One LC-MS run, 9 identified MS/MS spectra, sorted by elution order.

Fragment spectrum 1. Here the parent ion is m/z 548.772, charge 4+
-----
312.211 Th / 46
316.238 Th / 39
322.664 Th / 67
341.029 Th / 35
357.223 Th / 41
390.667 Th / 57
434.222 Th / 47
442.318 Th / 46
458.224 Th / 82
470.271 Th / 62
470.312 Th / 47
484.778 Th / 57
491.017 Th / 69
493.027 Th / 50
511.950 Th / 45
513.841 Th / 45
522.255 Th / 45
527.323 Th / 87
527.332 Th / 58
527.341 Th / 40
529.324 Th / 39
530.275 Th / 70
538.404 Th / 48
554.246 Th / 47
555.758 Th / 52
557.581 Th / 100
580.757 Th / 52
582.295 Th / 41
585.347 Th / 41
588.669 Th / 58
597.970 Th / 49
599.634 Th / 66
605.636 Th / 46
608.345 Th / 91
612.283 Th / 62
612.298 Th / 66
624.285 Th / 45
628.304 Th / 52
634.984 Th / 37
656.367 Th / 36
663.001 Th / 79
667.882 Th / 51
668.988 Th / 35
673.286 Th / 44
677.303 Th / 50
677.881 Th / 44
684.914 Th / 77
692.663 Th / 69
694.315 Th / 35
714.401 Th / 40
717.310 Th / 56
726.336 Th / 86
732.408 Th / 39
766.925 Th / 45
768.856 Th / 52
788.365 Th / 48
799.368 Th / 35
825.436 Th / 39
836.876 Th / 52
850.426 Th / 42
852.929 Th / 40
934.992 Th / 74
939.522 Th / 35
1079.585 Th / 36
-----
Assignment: RLSIGEGQQHHMGGSKQAGDV
Match confidence: highly likely, 90%
Other candidates: nothing close
Modified residues: none
Formula: C89H146N32O31S
Theoretical neutral mass: 2191.0552 Da
Protein's organism: Mus musculus
What each peak is: 612.283: y12++; 768.856: y15++; 357.223: b3; 470.312: b4; 527.332: b5; 656.367: b6; 788.365: b15++; 634.984: b18+++

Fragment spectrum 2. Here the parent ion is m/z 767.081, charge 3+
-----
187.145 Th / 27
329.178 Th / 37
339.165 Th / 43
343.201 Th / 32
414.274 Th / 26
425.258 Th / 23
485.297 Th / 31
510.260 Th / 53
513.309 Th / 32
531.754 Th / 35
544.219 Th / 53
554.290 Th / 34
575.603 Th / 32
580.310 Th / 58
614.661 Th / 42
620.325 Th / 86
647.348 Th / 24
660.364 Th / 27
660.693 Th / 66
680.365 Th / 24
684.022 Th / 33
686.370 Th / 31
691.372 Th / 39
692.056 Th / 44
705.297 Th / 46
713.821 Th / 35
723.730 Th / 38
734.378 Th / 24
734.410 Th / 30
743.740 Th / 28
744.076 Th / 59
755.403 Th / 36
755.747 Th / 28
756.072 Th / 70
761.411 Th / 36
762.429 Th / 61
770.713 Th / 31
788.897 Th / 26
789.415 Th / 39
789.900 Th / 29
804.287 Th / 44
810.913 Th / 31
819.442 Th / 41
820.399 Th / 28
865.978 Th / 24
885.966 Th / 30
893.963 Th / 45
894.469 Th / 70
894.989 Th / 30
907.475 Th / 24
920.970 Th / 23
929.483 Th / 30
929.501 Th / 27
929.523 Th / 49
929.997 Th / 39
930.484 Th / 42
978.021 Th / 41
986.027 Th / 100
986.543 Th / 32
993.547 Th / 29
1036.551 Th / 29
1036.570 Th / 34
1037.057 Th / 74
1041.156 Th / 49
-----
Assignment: AGVTLAPLQRNAAEAKHNHSTL
Match confidence: highly likely, 90%
Other candidates: nothing close
Modified residues: none
Formula: C98H163N33O31
Theoretical neutral mass: 2298.2193 Da
What each peak is: 907.475: y8; 554.290: y10++; 788.897: y14++; 893.963: y16++; 929.483: y17++; 986.027: y18++; 1036.551: y19++; 691.372: y19+++; 329.178: b4; 513.309: b6; 920.970: y17-NH3++; 761.411: p-NH3+++; 894.469: y16++ 13C

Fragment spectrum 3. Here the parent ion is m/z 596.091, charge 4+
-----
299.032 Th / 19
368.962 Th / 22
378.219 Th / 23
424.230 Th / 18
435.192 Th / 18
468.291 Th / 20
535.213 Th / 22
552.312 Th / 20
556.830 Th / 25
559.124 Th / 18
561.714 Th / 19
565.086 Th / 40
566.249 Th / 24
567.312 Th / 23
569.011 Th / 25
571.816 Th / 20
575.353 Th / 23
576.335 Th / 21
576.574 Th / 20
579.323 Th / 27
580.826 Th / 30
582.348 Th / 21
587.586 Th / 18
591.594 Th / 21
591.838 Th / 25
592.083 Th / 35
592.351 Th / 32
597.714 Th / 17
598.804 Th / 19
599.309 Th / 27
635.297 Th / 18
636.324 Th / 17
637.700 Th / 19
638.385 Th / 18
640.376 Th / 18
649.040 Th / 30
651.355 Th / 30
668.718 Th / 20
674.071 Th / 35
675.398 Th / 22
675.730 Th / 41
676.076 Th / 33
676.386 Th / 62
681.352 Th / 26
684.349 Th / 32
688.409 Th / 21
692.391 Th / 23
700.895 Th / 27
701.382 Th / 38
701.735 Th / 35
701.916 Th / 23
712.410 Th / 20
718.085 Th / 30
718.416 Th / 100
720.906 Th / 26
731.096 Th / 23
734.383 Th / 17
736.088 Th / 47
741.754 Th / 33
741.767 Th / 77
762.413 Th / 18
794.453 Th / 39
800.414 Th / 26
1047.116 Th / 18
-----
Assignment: GTAQIQRLIIAREHIEKYKN
Match confidence: highly likely, 90%
Other candidates: nothing close
Modified residues: none
Formula: C105H177N33O30
Theoretical neutral mass: 2380.3339 Da
Protein's organism: Mus musculus
What each peak is: 552.312: y4; 681.352: y5; 794.453: y6; 700.895: y11++; 637.700: y15+++; 675.398: y16+++; 718.085: y17+++; 741.767: y18+++; 599.309: b6; 591.594: p-H2O++++; 591.838: p-NH3++++; 675.730: y16+++ 13C

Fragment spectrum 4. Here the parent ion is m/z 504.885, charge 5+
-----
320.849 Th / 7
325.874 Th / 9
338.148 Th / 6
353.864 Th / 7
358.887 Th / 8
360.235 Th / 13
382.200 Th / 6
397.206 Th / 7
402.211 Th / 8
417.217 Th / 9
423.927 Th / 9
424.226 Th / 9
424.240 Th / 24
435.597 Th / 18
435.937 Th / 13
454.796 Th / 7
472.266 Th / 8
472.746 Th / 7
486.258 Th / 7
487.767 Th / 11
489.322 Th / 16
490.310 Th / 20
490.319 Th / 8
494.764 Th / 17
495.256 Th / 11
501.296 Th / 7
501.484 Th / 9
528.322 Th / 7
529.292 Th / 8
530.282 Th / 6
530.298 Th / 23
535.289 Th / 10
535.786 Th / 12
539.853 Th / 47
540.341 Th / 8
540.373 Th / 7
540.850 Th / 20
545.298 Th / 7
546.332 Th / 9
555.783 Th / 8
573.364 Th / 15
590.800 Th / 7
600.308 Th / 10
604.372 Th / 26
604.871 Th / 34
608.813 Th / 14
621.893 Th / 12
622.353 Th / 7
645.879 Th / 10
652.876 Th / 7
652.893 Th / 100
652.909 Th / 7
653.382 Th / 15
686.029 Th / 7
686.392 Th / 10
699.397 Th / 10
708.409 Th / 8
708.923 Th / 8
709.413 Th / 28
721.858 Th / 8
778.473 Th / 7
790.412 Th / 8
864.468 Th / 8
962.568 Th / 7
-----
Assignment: [Acetyl]-AFKDTGKTPVEPEVAIHRIRIT
Match confidence: highly likely, 90%
Other candidates: nothing close
Modified residues: acetylation on the N-terminus
Formula: C113H186N32O33
Theoretical neutral mass: 2519.3860 Da
Protein's organism: Mus musculus
What each peak is: 454.796: y7++; 490.310: y8++; 539.853: y9++; 360.235: y9+++; 604.372: y10++; 652.893: y11++; 435.597: y11+++; 790.412: b7; 494.764: b9++; 608.813: b11++; 721.858: b13++; 778.473: y6-NH3; 708.409: y12-H2O++; 535.289: b10-H2O++; 535.786: b10-NH3++; 600.308: b11-NH3++; 501.484: p-NH3^5; 397.206: PEVA internal; 604.871: y10++ 13C

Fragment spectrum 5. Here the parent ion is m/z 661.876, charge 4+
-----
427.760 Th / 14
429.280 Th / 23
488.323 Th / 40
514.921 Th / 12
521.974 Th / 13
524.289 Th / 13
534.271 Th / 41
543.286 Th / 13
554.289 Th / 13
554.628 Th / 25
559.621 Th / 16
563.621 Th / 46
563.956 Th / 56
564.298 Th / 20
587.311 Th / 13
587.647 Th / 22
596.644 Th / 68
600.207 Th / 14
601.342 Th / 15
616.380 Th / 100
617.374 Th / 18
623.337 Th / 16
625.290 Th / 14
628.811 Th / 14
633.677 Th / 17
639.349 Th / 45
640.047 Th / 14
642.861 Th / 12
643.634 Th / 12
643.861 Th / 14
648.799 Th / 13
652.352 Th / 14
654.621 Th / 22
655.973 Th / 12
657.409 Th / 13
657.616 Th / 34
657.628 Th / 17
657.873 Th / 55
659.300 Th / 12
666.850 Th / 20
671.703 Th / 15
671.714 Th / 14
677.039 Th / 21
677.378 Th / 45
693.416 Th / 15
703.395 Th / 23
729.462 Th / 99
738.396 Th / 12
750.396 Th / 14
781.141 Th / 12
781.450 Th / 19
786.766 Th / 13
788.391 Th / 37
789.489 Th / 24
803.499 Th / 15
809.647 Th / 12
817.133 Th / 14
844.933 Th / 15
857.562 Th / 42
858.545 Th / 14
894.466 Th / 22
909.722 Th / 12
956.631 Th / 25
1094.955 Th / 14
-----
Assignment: SRLRYFEDHKNEIVKIQSLLR
Match confidence: highly likely, 90%
Other candidates: nothing close
Modified residues: none
Formula: C118H194N36O33
Theoretical neutral mass: 2643.4609 Da
Protein's organism: Mus musculus
What each peak is: 488.323: y4; 616.380: y5; 729.462: y6; 857.562: y7; 429.280: y7++; 956.631: y8; 789.489: y13++; 534.271: b8++; 666.850: b10++; 788.391: b12++; 844.933: b13++; 563.621: b13+++; 894.466: b14++; 596.644: b14+++; 639.349: b15+++; 677.039: b16+++; 657.616: p-NH3++++; 563.956: b13+++ 13C; 657.873: p-NH3++++ 13C; 677.378: b16+++ 13C

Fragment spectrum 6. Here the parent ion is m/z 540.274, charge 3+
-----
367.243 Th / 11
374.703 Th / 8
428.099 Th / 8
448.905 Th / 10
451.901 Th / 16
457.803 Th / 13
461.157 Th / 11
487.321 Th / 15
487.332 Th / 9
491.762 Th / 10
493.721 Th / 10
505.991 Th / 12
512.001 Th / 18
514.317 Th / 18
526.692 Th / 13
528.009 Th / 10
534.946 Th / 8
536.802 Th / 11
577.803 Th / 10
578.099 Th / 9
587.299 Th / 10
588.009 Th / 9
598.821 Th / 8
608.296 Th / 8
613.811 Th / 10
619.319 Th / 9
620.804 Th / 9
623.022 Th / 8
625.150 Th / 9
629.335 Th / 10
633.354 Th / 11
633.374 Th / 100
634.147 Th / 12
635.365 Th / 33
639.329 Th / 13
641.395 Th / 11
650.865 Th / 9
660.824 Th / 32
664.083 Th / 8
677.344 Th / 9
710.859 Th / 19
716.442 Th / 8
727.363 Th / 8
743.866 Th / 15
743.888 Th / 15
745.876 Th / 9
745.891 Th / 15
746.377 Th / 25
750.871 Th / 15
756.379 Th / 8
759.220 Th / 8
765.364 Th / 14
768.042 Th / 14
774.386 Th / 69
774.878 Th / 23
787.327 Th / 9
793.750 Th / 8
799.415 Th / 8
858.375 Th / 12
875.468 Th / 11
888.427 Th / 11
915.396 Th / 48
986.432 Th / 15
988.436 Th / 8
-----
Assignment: AGAVRDWDDPRLFT
Match confidence: highly likely, 90%
Other candidates: nothing close
Modified residues: none
Formula: C72H107N21O22
Theoretical neutral mass: 1617.7900 Da
Protein's organism: Mus musculus
What each peak is: 633.374: y5; 374.703: y6++; 660.824: y10++; 745.876: y12++; 774.386: y13++; 756.379: b7; 986.432: b9; 493.721: b9++; 514.317: PRLF internal

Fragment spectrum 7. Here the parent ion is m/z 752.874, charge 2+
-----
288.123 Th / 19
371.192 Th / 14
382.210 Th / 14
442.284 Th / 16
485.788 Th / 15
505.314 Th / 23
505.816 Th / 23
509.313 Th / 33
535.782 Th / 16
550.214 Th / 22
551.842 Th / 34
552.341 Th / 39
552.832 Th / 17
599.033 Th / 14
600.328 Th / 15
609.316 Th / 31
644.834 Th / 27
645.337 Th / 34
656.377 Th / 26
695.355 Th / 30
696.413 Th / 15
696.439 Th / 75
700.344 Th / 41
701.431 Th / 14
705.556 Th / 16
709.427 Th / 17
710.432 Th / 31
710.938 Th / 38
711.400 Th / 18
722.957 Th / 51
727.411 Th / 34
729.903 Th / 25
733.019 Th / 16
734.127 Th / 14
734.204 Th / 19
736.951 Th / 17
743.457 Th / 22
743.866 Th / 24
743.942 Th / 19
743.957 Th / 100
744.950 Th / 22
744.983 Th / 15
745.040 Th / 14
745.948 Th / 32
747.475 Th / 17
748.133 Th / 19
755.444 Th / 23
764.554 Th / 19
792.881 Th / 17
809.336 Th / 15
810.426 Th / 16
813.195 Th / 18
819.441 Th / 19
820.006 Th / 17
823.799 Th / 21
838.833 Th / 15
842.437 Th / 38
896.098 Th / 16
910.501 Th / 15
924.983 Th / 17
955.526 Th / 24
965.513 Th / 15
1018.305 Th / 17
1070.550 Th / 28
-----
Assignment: DTAFDLDAFKKFS
Match confidence: almost certain, 99%
Other candidates: nothing close
Modified residues: none
Formula: C70H101N15O22
Theoretical neutral mass: 1503.7246 Da
Protein's organism: Mus musculus
What each peak is: 509.313: y4; 656.377: y5; 727.411: y6; 842.437: y7; 955.526: y8; 1070.550: y9; 535.782: y9++; 609.316: y10++; 644.834: y11++; 695.355: y12++; 288.123: b3; 550.214: b5; 700.344: b12++; 743.866: p-H2O++; 645.337: y11++ 13C

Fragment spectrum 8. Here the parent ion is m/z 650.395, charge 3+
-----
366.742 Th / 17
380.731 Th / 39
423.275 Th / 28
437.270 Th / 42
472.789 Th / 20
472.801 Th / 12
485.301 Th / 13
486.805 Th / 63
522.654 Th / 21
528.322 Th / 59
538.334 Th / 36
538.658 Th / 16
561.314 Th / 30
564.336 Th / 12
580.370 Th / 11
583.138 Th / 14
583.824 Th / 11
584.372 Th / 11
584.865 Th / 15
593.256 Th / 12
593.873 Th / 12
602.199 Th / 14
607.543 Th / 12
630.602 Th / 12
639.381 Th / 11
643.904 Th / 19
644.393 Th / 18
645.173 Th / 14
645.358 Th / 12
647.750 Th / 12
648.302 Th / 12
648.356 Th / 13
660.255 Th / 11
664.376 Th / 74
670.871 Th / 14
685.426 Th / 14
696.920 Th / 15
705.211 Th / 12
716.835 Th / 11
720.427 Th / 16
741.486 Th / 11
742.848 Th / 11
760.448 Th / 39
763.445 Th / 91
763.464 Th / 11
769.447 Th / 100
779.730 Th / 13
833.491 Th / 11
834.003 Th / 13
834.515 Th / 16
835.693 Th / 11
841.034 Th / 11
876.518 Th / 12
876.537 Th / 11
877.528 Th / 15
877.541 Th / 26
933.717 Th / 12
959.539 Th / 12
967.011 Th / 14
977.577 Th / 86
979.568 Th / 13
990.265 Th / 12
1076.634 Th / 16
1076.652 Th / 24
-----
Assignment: GLLKPGGHLVTLVTLRFQ
Match confidence: highly likely, 90%
Other candidates: nothing close
Modified residues: none
Formula: C91H153N25O22
Theoretical neutral mass: 1948.1622 Da
Protein's organism: Mus musculus
What each peak is: 664.376: y5; 763.445: y6; 876.537: y7; 977.577: y8; 1076.652: y9; 769.447: y14++; 833.491: y15++; 760.448: b8; 380.731: b8++; 437.270: b9++; 486.805: b10++; 593.873: b12++; 528.322: b11-H2O++; 584.865: b12-H2O++; 685.426: b14-NH3++; 644.393: p-H2O+++; 561.314: PGGHLV internal

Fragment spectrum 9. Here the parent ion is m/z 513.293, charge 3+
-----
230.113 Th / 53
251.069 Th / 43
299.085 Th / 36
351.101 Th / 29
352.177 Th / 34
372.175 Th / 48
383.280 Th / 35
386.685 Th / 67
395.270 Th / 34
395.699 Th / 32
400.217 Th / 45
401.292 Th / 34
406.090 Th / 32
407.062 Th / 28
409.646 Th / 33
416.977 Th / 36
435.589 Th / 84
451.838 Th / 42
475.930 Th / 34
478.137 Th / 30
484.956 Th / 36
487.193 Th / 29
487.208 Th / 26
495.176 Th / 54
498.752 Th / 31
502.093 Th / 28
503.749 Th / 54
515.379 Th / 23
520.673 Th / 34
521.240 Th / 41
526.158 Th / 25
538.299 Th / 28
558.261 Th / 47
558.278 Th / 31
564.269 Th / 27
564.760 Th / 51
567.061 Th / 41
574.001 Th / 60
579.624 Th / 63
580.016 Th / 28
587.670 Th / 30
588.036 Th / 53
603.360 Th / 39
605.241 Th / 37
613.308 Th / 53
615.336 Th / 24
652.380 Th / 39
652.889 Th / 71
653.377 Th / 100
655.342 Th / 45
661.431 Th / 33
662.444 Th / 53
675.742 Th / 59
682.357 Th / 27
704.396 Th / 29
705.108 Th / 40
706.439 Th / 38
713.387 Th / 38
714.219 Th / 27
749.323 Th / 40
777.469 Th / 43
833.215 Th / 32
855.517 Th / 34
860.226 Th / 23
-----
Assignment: SFHDVYKFIRLL
Match confidence: highly likely, 90%
Other candidates: nothing close
Modified residues: none
Formula: C75H112N18O17
Theoretical neutral mass: 1536.8453 Da
Protein's organism: Mus musculus
What each peak is: 661.431: y5; 395.270: y6++; 652.380: y10++; 487.193: b4; 749.323: b6

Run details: Source organism: Mus musculus. These are peptides measured without any protease digest. Instrument used: timsTOF HT.